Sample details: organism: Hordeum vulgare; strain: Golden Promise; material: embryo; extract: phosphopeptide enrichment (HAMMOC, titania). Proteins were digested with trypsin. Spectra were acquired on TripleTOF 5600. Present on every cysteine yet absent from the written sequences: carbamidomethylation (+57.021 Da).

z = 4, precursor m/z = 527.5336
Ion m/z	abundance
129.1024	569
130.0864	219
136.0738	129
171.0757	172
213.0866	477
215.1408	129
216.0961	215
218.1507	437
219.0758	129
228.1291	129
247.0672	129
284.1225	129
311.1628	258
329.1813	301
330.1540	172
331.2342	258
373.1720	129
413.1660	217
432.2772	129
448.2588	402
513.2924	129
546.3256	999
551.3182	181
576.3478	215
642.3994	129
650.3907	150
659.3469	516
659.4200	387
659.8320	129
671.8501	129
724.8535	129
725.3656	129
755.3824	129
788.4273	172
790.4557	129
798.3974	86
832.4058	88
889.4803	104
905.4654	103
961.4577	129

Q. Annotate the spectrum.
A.
129.1024  y1-H2O
130.0864  y1-NH3
136.0738  imm Y
213.0866  int. PD
215.1408  int. TL
216.0961  int. NT
218.1507  y2
284.1225  int. PDA
329.1813  int. LNT
331.2342  y3
413.1660  int. PDAE
432.2772  y4
448.2588  b4
546.3256  y5
576.3478  b5
659.3469  b12²⁺
659.4200  y6
724.8535  b13²⁺
788.4273  b7
790.4557  y7
905.4654  y8

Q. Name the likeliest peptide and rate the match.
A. KYGVKPDAETLDMLNTIAK
Probability: 0.99

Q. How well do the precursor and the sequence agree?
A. The calculated m/z equals 527.5330; accordingly, the error equals +1.0 ppm.

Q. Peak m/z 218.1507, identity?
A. Identity of m/z 218.1507: y2 - the last 2 residues (AK), charge 1+.

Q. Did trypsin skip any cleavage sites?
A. 1 altogether: after K1.